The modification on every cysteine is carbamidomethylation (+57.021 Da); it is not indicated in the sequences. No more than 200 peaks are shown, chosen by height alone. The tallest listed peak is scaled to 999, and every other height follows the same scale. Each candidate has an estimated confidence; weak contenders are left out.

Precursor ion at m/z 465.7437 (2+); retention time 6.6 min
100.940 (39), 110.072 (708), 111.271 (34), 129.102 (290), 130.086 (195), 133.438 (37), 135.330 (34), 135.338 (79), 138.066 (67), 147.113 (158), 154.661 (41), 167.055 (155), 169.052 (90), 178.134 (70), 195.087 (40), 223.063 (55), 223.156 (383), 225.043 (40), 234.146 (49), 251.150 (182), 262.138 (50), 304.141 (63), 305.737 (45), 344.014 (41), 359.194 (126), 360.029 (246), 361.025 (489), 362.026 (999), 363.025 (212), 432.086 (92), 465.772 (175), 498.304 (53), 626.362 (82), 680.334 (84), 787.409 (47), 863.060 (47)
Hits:
1. HLPSHPDK (prob. 98%)
Calculated monoisotopic mass: 929.4719 Da; Order not shown by the fragments: H1-L2, P3-H5
Peak assignments: 110.072 [H immonium], 129.102 [y1-H2O], 130.086 [y1-NH3], 147.113 [y1], 223.156 [a2], 251.150 [b2], 262.138 [y2], 359.194 [y3], 680.334 [y6]

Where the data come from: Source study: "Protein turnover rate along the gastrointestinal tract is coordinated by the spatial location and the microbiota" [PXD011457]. The analysed material came from Mus musculus. The sample: fraction: SAX fraction pH 11. Enzyme used for proteolysis: trypsin. Fragmentation | HCD.